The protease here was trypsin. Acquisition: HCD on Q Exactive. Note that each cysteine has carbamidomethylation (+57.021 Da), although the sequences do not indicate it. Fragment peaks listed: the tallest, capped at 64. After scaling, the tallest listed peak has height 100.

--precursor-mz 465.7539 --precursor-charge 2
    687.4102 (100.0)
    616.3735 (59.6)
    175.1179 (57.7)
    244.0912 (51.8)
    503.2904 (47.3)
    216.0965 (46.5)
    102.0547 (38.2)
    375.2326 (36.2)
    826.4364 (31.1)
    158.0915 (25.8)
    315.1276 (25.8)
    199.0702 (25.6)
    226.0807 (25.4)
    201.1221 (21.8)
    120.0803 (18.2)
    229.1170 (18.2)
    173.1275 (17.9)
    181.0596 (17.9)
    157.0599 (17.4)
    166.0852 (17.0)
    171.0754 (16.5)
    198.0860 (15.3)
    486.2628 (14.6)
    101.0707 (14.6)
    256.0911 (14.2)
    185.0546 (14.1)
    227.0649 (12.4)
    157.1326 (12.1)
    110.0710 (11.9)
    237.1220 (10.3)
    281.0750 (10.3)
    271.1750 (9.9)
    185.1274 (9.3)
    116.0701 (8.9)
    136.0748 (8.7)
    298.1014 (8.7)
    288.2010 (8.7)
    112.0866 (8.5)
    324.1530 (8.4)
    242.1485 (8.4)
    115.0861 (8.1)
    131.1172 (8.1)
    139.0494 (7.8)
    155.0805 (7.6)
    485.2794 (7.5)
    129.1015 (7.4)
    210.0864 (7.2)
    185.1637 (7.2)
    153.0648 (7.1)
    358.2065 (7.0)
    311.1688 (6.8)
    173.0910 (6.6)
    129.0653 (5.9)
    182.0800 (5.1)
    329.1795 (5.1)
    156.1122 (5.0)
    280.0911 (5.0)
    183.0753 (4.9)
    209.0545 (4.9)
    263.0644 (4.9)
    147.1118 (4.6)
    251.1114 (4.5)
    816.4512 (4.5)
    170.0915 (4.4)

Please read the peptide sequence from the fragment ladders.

The precursor has m/z 465.7539 and charge 2+, which gives a neutral mass of 929.493 Da.

y ladder, starting at 19.018 for water plus a proton, read from the C-terminus:
y1 175.1179: +156.1001 = R
y2 288.2010: +113.0831 = L/I
y3 375.2326: +87.0316 = S
y4 503.2904: +128.0578 = Q
y5 616.3735: +113.0831 = L/I
y6 687.4102: +71.0367 = A
y7 816.4512: +129.0410 = E
From: last y ion; to: whole peptide (MH+); difference: 114.05 = N

b series, read from the N-terminus, beginning at a proton (1.007):
b2 244.0912: +243.0839 = maybe D + Q, or E + N, or G + W; order not shown
b3 315.1276: +71.0364 = A

Assigned peptide NEALQSLR, theoretical mass 929.493 Da. Telling L from I takes more than these masses.

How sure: 0.99
Assignments:
101.0707 → Imm-Q
102.0547 → Imm-E
112.0866 → Imm-R-NH3
157.1326 → internal-AL-CO
158.0915 → y1-NH3
173.1275 → internal-SL-CO
175.1179 → y1
185.1274 → internal-AL
201.1221 → internal-SL
216.0965 → a2
226.0807 → b2-H2O
227.0649 → b2-NH3
242.1485 → internal-LQ
244.0912 → b2
271.1750 → y2-NH3
288.2010 → y2
298.1014 → b3-NH3
311.1688 → internal-LQS-H2O
315.1276 → b3
329.1795 → internal-LQS
358.2065 → y3-NH3
375.2326 → y3
485.2794 → y4-H2O
486.2628 → y4-NH3
503.2904 → y4
616.3735 → y5
687.4102 → y6
816.4512 → y7